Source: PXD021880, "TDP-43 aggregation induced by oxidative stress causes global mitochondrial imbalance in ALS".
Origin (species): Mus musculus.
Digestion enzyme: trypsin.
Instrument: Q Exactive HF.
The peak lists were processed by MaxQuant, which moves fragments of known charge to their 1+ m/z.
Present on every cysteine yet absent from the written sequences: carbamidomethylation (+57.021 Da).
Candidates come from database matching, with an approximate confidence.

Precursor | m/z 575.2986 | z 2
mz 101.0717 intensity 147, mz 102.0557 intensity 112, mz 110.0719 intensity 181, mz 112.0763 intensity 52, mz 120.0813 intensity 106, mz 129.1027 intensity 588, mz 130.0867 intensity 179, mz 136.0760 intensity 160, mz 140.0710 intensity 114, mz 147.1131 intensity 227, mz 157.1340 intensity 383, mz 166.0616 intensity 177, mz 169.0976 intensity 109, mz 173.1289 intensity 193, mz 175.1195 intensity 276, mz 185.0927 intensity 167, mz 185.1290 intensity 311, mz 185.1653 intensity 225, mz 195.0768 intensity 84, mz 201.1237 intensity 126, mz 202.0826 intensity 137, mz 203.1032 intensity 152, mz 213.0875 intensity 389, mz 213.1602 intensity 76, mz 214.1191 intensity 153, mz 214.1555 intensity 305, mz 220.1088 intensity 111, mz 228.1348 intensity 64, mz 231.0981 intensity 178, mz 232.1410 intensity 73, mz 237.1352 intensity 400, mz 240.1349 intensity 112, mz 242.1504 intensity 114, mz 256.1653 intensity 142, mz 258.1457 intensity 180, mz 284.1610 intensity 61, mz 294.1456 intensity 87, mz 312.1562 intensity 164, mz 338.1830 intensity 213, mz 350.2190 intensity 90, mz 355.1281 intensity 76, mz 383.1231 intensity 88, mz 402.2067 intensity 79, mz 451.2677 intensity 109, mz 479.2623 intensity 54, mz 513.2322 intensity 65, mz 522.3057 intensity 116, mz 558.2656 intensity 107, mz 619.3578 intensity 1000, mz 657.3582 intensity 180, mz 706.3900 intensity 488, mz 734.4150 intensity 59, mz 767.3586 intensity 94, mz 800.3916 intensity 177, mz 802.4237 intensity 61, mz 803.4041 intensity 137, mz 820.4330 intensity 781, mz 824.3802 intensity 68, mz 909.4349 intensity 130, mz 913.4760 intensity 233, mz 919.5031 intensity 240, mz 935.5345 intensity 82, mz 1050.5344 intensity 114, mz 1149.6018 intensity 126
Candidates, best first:
1. ETVNSPAIYR, 99%
Mods: none
Calculated mass: 1148.5826 Da
Share of listed intensity explained: 53%
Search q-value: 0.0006
Neutral mass: 1148.583 Da
Fragment assignments: 102.06 -> a1, 136.08 -> imm(Y), 157.13 -> int. AI-CO, 169.10 -> int. PA, 173.13 -> int. TV-CO, 175.12 -> y1, 185.09 -> int. SP, 185.13 -> int. AI, 201.12 -> int. TV, 202.08 -> int. NS, 203.10 -> a2, 213.09 -> b2-H2O, 214.12 -> int. VN, 231.10 -> b2, 312.16 -> b3-H2O, 338.18 -> y2, 402.21 -> y7-NH3^2, 451.27 -> y3, 513.23 -> b5-H2O, 522.31 -> y4, 619.36 -> y5, 706.39 -> y6, 802.42 -> y7-H2O, 803.40 -> y7-NH3, 820.43 -> y7, 919.50 -> y8